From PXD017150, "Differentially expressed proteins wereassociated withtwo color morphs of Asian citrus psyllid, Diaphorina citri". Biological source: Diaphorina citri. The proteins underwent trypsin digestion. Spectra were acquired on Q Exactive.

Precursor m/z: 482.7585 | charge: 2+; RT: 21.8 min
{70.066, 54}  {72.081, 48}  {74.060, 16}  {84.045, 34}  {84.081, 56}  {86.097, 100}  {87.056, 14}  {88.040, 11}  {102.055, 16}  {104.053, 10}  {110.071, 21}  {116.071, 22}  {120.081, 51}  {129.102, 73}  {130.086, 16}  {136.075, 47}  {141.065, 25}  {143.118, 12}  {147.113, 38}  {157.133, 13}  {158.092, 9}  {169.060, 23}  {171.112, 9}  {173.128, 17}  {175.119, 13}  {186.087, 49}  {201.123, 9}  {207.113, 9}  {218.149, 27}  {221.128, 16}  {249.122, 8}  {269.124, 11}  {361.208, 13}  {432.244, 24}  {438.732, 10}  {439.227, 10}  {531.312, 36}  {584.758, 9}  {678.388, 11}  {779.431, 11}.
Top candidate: ANTFVAE[Methyl]AK
Confidence: probable
Chemical formula: C43H69N11O14
Mass error: -0.1 ppm
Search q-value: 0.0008
Source protein: Malate dehydrogenase (LOC103513073, A0A1S3D7J3)
Residues: 70-78
Observed mass: 963.502 Da
Order taken from the database: A1-N2
Ion assignments:
{70.066, 54}(none)  {72.081, 48}(V immonium)  {74.060, 16}(T immonium)  {84.045, 34}(none)  {84.081, 56}(K-NH3 immonium)  {86.097, 100}(none)  {87.056, 14}(N immonium)  {88.040, 11}(none)  {102.055, 16}(none)  {104.053, 10}(none)  {110.071, 21}(none)  {116.071, 22}(none)  {120.081, 51}(F immonium)  {129.102, 73}(y1-H2O)  {130.086, 16}(y1-NH3)  {136.075, 47}(none)  {141.065, 25}(none)  {143.118, 12}(none)  {147.113, 38}(y1)  {157.133, 13}(none)  {158.092, 9}(a2)  {169.060, 23}(b2-NH3)  {171.112, 9}(none)  {173.128, 17}(none)  {175.119, 13}(none)  {186.087, 49}(b2)  {201.123, 9}(y2-NH3)  {207.113, 9}(none)  {218.149, 27}(y2)  {221.128, 16}(none)  {249.122, 8}(none)  {269.124, 11}(b3-H2O)  {361.208, 13}(y3)  {432.244, 24}(y4)  {438.732, 10}(y8-NH3++)  {439.227, 10}(none)  {531.312, 36}(y5)  {584.758, 9}(none)  {678.388, 11}(y6)  {779.431, 11}(y7).